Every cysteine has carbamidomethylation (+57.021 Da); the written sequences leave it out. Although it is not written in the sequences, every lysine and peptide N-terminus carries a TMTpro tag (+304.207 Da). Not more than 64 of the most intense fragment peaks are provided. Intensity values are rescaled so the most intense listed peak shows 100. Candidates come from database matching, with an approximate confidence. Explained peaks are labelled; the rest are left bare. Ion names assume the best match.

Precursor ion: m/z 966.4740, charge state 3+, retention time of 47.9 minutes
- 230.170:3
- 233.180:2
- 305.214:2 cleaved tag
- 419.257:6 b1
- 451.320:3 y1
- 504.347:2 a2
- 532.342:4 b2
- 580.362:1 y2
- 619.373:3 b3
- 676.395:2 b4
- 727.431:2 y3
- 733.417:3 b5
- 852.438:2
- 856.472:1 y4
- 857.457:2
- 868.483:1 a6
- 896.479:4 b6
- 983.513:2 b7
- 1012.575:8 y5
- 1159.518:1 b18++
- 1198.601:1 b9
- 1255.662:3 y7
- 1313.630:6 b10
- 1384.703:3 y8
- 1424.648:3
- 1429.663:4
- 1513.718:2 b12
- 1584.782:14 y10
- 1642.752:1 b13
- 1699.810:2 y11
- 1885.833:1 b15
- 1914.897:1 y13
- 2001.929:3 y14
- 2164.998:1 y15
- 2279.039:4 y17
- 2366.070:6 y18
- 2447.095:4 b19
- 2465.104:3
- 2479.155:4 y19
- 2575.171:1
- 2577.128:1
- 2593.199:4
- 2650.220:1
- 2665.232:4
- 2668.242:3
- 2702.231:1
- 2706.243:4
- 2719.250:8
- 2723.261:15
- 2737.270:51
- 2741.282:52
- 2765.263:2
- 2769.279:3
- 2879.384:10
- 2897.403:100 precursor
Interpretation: NLSGGYSSQDAEEQDREFEK
Assignment confidence: very strong, 99%
Chemical formula: C110[13C]14H191N29[15N]4O46; Mass error: +1.0 ppm; Share of listed intensity explained: 53%; Cleavages seen: 16 of 19; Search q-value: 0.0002; Protein: Tankyrase 1 binding protein 1 (Tnks1bp1, D3ZF26); Residues: 901-920

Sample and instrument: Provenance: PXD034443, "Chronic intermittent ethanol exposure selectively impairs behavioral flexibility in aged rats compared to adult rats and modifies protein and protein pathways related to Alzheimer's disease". The sample comes from Rattus norvegicus. Conditions of this sample: material: hippocampus; time: young adult (8 weeks old at start); tmt mix: ethanol gavage and water gavage rats; fraction: 14. Enzyme: trypsin. Note that the instrument was Q Exactive HF.